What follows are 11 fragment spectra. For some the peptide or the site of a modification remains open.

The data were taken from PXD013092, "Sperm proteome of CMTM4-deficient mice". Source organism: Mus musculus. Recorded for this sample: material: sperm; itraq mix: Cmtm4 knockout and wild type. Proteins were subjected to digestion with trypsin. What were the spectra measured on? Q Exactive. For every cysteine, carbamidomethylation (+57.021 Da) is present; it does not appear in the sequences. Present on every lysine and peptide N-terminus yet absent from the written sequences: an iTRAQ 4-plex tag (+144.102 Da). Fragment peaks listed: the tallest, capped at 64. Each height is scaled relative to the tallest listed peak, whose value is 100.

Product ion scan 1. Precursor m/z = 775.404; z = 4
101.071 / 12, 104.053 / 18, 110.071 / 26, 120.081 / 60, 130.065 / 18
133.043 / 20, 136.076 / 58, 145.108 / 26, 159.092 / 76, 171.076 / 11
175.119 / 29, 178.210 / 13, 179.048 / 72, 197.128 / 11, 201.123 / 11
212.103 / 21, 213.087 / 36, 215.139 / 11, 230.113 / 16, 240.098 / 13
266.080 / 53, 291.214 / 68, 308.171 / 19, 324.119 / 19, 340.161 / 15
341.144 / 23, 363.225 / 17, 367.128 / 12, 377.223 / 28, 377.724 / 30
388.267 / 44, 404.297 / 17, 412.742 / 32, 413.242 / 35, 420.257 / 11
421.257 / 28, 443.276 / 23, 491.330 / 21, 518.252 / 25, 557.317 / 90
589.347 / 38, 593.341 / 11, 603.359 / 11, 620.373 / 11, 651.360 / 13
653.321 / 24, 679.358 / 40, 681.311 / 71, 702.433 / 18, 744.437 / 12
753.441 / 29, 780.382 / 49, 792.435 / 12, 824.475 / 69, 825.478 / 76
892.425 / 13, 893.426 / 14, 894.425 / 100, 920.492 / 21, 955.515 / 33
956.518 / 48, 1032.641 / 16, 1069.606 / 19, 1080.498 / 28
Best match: YIPALNCFGSCSLDSVHSLVLESLK via the M+1 peak [85%]; else something unlisted [15%]
Modified residues: only the fixed ones
Calculated mass: 3096.5868 Da
Protein match: WD repeat-containing protein 64 (Wdr64, Q9D565)
Fragment matches: imm. H 110.071, imm. F 120.081, imm. C(cam) 133.043, imm. Y 136.076, tag ion 145.108, y1 291.214, b1 308.171, y2 404.297, b2 421.257, y3 491.330, b4 589.347, y4 620.373, b5 702.433, y8 1032.641

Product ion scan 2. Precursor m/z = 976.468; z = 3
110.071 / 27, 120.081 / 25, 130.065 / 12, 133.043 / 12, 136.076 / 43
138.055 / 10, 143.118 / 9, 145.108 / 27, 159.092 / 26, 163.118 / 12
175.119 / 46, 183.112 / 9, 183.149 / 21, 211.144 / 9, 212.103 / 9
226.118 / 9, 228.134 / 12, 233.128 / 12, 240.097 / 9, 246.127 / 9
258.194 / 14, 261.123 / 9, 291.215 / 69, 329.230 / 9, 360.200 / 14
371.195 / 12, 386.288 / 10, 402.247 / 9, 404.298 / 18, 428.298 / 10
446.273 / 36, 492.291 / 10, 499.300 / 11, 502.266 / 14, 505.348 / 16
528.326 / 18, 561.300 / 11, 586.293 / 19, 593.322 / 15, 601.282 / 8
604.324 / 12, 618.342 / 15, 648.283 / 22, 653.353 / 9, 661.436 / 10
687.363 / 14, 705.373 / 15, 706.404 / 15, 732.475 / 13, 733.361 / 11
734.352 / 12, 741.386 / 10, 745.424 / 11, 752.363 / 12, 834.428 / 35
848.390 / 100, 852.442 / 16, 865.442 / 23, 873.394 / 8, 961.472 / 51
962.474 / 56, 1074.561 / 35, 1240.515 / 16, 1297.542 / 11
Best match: ELDSYLVEGSCGIPYYCEELLK via the M+2 peak [45%]; else LMLPGGPFFSCFEEPSGECGPRRR [15%]; else something unlisted [40%]
The fragments do not clearly separate these candidates.
Fragment matches (top candidate): imm. C(cam) 133.043, imm. Y 136.076, tag ion 145.108, y1 291.215, y2-H2O 386.288, y2 404.298, b3 502.266, b5-H2O 734.352, b5 752.363, b6 865.442

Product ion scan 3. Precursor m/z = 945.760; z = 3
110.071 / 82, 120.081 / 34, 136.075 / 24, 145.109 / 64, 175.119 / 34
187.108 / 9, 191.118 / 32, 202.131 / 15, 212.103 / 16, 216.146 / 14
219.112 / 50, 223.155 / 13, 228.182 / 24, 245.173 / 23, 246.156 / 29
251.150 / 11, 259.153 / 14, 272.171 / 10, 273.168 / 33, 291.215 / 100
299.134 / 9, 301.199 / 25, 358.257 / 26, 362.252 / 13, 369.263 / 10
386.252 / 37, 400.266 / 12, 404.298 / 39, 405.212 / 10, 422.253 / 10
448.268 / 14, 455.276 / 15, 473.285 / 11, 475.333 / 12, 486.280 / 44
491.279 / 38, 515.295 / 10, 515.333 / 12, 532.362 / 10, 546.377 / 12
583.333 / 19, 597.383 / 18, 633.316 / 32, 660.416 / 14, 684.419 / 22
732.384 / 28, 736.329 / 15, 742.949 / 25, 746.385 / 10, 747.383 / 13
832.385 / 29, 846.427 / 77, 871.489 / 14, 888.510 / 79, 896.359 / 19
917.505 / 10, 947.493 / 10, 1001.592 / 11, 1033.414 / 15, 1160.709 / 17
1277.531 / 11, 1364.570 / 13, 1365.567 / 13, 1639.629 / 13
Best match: GAISCVNVHICDSPFHCTMEEAR via the M+1 peak [99%]
Modified residues: only the fixed ones
Calculated mass: 2833.2526 Da
Protein match: Inorganic pyrophosphatase 2, mitochondrial (Ppa2, Q91VM9)
Fragment matches: imm. H 110.071, imm. F 120.081, tag ion 145.109, y1 175.119, b1 202.131, a2 245.173, y2 246.156, b2 273.168, a3 358.257, b3 386.252, b4-H2O 455.276, b4 473.285, b5 633.316, b6 732.384, y6 736.329, b7 846.427, y7 896.359, y8 1033.414, y10 1277.531, y11 1364.570, y11 isotope 1365.567, y13 1639.629

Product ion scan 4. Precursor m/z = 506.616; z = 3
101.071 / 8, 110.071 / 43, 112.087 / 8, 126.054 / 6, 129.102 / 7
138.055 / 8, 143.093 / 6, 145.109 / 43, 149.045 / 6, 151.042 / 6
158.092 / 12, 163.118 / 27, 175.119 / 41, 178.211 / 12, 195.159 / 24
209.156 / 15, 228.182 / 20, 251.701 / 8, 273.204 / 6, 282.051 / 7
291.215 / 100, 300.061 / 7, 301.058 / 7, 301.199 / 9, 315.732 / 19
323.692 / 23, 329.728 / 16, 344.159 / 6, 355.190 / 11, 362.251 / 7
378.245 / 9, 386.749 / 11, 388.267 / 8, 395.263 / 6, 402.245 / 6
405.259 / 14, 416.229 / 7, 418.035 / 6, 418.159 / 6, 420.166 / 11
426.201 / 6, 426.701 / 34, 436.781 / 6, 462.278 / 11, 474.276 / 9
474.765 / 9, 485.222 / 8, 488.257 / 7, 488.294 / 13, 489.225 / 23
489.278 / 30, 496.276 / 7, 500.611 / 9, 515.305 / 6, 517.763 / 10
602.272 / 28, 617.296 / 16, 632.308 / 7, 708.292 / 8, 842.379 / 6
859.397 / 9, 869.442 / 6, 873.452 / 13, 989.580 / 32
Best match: KIQNQEQQGR via the M+1 peak [90%]
Modified residues: only the fixed ones
Calculated mass: 1515.8361 Da
Protein match: Titin (Ttn, A2ASS6)
Fragment matches: imm. Q 101.071, imm. R-NH3 112.087, tag ion 145.109, y1-NH3 158.092, y1 175.119, b1++ 209.156, b3++ 329.728, b4++ 386.749, y8-H2O++ 485.222, y4 488.257, prec-NH3+++ 500.611, b6++ 515.305, y5 617.296, y7-NH3 842.379, y7 859.397

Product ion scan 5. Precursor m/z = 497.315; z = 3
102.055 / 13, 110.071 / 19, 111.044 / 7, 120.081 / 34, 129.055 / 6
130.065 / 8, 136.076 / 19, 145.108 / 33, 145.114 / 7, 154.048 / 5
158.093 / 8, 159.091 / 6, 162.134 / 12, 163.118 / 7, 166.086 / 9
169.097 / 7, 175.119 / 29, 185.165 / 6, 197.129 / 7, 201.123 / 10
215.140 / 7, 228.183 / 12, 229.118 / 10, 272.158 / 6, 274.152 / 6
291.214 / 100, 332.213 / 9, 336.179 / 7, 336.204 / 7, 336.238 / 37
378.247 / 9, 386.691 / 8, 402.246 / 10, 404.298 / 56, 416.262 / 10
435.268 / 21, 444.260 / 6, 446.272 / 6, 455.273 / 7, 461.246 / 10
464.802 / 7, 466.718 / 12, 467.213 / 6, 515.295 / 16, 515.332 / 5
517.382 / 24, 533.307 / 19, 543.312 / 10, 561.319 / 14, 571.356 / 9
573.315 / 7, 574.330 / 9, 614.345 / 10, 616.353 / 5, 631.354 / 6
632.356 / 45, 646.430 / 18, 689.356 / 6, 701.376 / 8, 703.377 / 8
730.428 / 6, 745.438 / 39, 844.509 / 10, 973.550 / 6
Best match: LNM(ox)ILVQ(deam)ILK [99%]
Modified residues: oxidation on M3 and deamidation on Q7
Calculated mass: 1488.9193 Da
Protein match: Exportin-1 (Xpo1, Q6P5F9)
Fragment matches: tag ion 145.108, y1 291.214, y2 404.298, b3-CH4SO 455.273, y3 517.382, b4-H2O 614.345, b4 632.356, y4 646.430, b5 745.438, b6 844.509, b7 973.550

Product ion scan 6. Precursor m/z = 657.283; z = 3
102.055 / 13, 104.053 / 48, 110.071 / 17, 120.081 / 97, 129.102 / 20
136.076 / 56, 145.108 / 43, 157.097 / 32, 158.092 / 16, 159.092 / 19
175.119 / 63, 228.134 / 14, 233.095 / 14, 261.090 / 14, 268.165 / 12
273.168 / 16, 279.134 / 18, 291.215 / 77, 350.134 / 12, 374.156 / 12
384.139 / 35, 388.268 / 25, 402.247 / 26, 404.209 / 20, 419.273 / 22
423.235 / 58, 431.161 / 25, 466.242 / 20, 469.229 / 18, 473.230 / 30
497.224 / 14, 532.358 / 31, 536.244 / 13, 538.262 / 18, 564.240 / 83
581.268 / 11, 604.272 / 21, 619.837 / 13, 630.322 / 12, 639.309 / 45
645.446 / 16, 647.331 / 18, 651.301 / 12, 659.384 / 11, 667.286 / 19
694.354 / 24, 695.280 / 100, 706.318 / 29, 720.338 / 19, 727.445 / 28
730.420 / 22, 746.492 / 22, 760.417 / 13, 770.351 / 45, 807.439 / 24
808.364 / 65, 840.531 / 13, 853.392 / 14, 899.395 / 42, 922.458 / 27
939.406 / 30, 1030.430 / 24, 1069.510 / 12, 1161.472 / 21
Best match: QMCMIMMEMTDFTR via the M+1 peak [99%]
Modified residues: only the fixed ones
Calculated mass: 1967.8228 Da
Fragment matches: imm. E 102.055, imm. M 104.053, imm. F 120.081, tag ion 145.108, y1-NH3 158.092, y1 175.119, int(MT) 233.095, int(ME) 261.090, b1 273.168, b2 404.209, y3 423.235, a3 536.244, y4 538.262, b3 564.240, y5 639.309, a4 667.286, b4 695.280, y6 770.351, b5 808.364, y7 899.395, b6 939.406, y8 1030.430, y9 1161.472

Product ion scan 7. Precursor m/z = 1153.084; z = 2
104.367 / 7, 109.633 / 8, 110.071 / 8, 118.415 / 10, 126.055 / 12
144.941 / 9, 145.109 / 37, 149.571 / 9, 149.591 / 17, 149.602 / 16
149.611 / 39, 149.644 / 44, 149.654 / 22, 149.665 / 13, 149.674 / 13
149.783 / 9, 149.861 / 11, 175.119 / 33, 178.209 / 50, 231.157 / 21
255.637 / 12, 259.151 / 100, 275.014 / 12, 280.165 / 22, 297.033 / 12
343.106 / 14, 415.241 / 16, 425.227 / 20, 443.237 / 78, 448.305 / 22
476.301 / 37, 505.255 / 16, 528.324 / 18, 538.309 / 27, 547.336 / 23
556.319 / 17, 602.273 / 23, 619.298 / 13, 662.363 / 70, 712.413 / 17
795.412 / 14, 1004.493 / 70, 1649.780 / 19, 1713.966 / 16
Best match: NPSIVGVLCTDSQGLNLGCR via the M+1 peak [90%]
Modified residues: only the fixed ones
Calculated mass: 2303.1484 Da
Protein match: Ragulator complex protein LAMTOR5 (Lamtor5, Q9D1L9)
Fragment matches: tag ion 145.109, y1 175.119, a1 231.157, b1 259.151, a3 415.241, b3-H2O 425.227, b3 443.237, y4 505.255, a4 528.324, b4-H2O 538.309, b4 556.319, y5-NH3 602.273, y5 619.298, b6 712.413, y9 1004.493, y15 1649.780

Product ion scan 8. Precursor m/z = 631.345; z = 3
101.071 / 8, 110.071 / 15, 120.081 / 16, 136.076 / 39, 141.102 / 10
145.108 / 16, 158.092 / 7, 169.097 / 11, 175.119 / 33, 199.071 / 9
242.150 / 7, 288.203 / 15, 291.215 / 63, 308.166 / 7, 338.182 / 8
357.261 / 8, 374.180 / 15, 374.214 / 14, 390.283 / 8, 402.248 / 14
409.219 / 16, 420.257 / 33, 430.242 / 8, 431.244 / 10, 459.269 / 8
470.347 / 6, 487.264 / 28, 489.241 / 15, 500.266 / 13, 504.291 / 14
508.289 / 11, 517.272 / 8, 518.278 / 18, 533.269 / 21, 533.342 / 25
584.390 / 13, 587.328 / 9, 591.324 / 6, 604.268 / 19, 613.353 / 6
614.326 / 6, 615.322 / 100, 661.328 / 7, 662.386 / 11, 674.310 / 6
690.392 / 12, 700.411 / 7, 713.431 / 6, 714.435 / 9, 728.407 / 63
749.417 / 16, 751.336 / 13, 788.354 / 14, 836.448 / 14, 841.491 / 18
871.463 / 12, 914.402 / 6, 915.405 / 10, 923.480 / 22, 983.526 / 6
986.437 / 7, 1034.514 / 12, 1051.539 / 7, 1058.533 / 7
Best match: NN(deam)LQIIQSSSEIEK [60%]; else N(deam)NLQIIQSSSEIEK [35%]
The peaks do not settle the modification site.
Protein match: glycerol kinase (Gykl1, Q8C635)
Fragment matches (top candidate): imm. Q 101.071, tag ion 145.108, int(LQ) 242.150, y1 291.215, b2 374.180, y2-H2O 402.248, y2 420.257, a3 459.269, b3 487.264, y8-H2O++ 517.272, y3 533.342, a4 587.328, b4 615.322, y4 662.386, a5 700.411, b5 728.407, y5 749.417, y6 836.448, b6 841.491, y7 923.480, y8-NH3 1034.514, y8 1051.539

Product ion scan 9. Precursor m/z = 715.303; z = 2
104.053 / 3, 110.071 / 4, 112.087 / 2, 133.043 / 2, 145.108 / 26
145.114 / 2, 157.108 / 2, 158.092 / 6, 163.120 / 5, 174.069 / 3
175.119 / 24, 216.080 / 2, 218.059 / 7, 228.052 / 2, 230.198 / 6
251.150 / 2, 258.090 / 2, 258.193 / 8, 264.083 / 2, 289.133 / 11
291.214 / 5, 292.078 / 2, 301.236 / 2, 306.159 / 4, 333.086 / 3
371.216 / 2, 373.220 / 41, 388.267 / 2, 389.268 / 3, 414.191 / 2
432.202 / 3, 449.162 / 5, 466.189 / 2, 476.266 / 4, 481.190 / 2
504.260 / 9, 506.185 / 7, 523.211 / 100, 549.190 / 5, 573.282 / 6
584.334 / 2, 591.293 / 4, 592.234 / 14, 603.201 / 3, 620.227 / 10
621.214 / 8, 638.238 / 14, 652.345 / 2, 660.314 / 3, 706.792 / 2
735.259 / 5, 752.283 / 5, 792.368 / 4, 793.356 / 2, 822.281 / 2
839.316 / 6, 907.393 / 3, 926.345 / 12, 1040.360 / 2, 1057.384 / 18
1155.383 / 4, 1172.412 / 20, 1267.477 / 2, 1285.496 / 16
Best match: IDMSSNN(deam)GCMR [99%]
Modified residues: deamidation on N7
Calculated mass: 1428.5918 Da
Protein match: Bifunctional glutamate/proline--tRNA ligase (Eprs1, Q8CGC7)
Fragment matches: imm. M 104.053, imm. R-NH3 112.087, imm. C(cam) 133.043, tag ion 145.108, y1-H2O 157.108, y1-NH3 158.092, y1 175.119, int(GC) 218.059, a1 230.198, b1 258.193, int(CM-CO) 264.083, y2-NH3 289.133, int(CM) 292.078, y2 306.159, int(N(deam)GC) 333.086, b2 373.220, y3-NH3 449.162, y3 466.189, a3 476.266, b3 504.260, y4-NH3 506.185, y4 523.211, b4-H2O 573.282, b4 591.293, y5-NH3 621.214, y5 638.238, b5-H2O 660.314, prec-NH3++ 706.792, y6-NH3 735.259, y6 752.283, b6 792.368, y7-NH3 822.281, y7 839.316, b7 907.393, y8 926.345, y9-NH3 1040.360, y9 1057.384, y10-NH3 1155.383, y10 1172.412

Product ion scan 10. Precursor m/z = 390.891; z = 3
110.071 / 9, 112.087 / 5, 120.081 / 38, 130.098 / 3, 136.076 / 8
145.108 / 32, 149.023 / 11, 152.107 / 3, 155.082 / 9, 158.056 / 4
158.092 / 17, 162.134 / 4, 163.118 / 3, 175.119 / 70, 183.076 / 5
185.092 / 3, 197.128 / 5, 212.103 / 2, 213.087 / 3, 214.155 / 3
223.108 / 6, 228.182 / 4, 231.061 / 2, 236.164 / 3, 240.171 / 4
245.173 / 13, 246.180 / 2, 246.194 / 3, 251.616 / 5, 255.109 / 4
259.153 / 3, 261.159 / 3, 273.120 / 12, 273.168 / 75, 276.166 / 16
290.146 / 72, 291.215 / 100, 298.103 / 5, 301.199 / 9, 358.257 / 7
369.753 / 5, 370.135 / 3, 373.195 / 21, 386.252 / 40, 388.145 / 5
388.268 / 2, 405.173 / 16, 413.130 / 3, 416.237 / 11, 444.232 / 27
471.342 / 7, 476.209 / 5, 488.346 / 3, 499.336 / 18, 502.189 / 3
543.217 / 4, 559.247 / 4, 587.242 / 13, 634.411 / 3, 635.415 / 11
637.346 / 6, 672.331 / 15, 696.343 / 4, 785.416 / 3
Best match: QLLLT(-h2o)ADDR [90%]
Modified residues: dehydration on T5
Calculated mass: 1169.6526 Da
Fragment matches: imm. R-NH3 112.087, tag ion 145.108, int(T(-h2o)A) 155.082, y1-NH3 158.092, y1 175.119, int(LT(-h2o)) 197.128, int(DD) 231.061, a1 245.173, y2-NH3 273.120, b1 273.168, y2 290.146, a2 358.257, b2 386.252, y3-NH3 388.145, y3 405.173, a3 471.342, y4 476.209, b3 499.336, y5 559.247, y6 672.331, y7 785.416

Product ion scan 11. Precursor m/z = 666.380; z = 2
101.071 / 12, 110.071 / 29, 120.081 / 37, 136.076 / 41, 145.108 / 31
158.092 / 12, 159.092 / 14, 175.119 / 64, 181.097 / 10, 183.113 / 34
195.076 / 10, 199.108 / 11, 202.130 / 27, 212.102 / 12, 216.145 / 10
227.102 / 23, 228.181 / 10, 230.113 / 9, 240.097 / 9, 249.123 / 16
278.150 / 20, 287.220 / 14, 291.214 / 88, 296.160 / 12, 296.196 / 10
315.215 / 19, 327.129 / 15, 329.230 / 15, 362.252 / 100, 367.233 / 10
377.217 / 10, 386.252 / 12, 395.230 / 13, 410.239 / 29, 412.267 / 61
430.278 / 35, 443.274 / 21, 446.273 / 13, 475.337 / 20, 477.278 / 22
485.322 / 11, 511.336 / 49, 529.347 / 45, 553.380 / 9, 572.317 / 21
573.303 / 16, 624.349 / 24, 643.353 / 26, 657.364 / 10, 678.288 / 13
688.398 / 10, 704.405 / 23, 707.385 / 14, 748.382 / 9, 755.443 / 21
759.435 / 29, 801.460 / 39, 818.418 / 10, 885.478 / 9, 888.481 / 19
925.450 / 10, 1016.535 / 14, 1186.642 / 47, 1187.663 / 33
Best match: GLQEALETVAR via the M+1 peak [99%]
Modified residues: only the fixed ones
Calculated mass: 1329.7374 Da
Protein match: Esterase OVCA2 (Ovca2, Q9D7E3)
Fragment matches: imm. Q 101.071, tag ion 145.108, y1-NH3 158.092, y1 175.119, b1 202.130, a2 287.220, b2 315.215, b3 443.274, y4 446.273, b4 572.317, b5 643.353, prec-NH3++ 657.364, y6 688.398, y7 759.435, b7 885.478, y8 888.481, y9 1016.535